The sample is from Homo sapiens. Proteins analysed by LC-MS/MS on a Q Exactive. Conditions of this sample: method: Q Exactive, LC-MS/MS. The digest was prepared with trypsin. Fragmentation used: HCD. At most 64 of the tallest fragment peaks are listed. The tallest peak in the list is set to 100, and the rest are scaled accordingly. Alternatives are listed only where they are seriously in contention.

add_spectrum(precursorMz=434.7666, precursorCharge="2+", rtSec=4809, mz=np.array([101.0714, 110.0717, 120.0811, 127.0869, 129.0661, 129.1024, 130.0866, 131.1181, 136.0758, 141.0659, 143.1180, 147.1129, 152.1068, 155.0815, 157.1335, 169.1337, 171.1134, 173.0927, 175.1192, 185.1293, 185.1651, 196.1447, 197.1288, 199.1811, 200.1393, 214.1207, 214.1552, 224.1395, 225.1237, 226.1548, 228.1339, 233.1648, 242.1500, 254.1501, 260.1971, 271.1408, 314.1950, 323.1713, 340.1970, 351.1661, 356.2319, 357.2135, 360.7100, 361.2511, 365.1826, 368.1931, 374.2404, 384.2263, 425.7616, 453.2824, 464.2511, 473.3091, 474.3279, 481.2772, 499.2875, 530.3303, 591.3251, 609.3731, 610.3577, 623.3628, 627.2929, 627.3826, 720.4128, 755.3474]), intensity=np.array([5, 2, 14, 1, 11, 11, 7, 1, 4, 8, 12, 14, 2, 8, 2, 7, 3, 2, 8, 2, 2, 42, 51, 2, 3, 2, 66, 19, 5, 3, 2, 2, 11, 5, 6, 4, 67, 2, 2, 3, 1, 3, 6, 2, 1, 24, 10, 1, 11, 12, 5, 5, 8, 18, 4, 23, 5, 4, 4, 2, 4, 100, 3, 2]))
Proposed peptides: {"QLPGVNIK": "high"}
Modified residues: none
Chemical formula: C39H69N11O11
Calculated mass: 867.5178 Da
Error: +1.0 ppm
Matched intensity: 65%
Protein match: Dysferlin (DYSF, O75923)
Species: Homo sapiens
Neutral mass: 867.519 Da
Order not shown by the fragments: Q1-L2
Fragment annotation:
a1: 101.0714
PG-CO internal: 127.0869
y1-H2O: 129.1024
y1-NH3: 130.0866
y1: 147.1129
PG internal: 155.0815
NI-CO internal: 200.1393
VN internal: 214.1207
a2: 214.1552
b2-H2O: 224.1395
b2-NH3: 225.1237
NI internal: 228.1339
b2: 242.1500
PGV internal: 254.1501
y2: 260.1971
GVN internal: 271.1408
y6²⁺: 314.1950
y3-H2O: 356.2319
y3-NH3: 357.2135
PGVN internal: 368.1931
y3: 374.2404
GVNI internal: 384.2263
precursor-H2O²⁺: 425.7616
y4: 473.3091
PGVNI internal: 481.2772
y5: 530.3303
b6-H2O: 591.3251
y6-NH3: 610.3577
y6: 627.3826